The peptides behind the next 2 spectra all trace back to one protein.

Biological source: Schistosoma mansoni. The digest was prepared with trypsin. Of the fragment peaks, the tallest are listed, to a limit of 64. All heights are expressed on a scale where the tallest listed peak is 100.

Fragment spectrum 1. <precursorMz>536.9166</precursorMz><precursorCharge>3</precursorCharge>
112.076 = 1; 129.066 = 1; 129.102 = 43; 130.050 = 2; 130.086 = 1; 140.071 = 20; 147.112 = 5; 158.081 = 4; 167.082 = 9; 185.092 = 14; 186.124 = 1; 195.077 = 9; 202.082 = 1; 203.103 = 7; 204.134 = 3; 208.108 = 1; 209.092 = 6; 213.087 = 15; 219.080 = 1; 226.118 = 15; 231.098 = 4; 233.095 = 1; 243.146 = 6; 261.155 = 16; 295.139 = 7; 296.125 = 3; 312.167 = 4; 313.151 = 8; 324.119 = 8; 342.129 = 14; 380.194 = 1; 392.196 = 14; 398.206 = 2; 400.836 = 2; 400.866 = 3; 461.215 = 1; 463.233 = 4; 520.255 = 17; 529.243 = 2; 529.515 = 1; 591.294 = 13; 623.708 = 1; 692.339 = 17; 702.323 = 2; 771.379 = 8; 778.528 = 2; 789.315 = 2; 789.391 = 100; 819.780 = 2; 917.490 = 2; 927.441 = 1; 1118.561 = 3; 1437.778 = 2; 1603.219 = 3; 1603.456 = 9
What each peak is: internal AG (129.07) | y1-H2O (129.10) | y1-NH3 (130.09) | y1 (147.11) | y2-H2O (186.12) | internal SN (202.08) | a2 (203.10) | y2 (204.13) | b2-H2O (213.09) | internal MS (219.08) | b2 (231.10) | y3-H2O (243.15) | y3 (261.16) | b3-H2O (342.13) | y4 (392.20) | internal PTAGA (398.21) | internal MSNK (461.22) | y5 (463.23) | y6 (520.26) | internal PTAGAM (529.24) | y7 (591.29) | y8 (692.34) | y9-H2O (771.38) | y9 (789.39) | y10 (917.49) | y12 (1118.56)
Hits:
- ETEMSNKPTAGAMGGK - 99%

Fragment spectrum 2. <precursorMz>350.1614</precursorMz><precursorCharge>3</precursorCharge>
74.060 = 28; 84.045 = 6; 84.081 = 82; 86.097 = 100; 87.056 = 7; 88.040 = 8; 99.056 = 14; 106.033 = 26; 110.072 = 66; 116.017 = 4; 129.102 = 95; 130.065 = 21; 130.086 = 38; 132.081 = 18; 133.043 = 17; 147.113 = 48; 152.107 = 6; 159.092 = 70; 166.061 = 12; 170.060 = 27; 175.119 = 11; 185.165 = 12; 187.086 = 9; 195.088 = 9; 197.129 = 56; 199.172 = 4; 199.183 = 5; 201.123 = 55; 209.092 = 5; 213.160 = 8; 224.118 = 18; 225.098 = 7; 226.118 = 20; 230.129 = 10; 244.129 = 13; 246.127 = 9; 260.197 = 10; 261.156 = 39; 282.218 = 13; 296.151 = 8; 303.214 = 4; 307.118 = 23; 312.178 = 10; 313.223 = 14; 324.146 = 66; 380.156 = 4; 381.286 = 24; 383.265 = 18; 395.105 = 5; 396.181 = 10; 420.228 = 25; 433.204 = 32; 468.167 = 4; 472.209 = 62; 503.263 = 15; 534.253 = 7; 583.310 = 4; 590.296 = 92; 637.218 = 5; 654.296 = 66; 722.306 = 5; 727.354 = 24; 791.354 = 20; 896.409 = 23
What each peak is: y1++ (74.06) | imm(K-NH3) (84.08) | imm(L/I) (86.10) | imm(H) (110.07) | y1-H2O (129.10) | y1-NH3 (130.09) | imm(C(cam)) (133.04) | y1 (147.11) | imm(W) (159.09) | a2 (230.13) | y2 (260.20) | internal SM(ox)C(cam) (395.11) | y6++ (396.18) | y3 (420.23) | y4-CH4SO (503.26) | y5-CH4SO (590.30) | y5 (654.30) | y6-CH4SO (727.35) | y6 (791.35)
Hits:
- AWHSM(ox)C(cam)LK - 99%

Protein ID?
Putative crp1/csrp1/crip1 (G4VJG3).

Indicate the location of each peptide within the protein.
AWHSMCLK (25-32), ETEMSNKPTAGAMGGK (88-103).

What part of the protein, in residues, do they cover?
The sequence coverage is 24 of 189 residues, equal to 13%.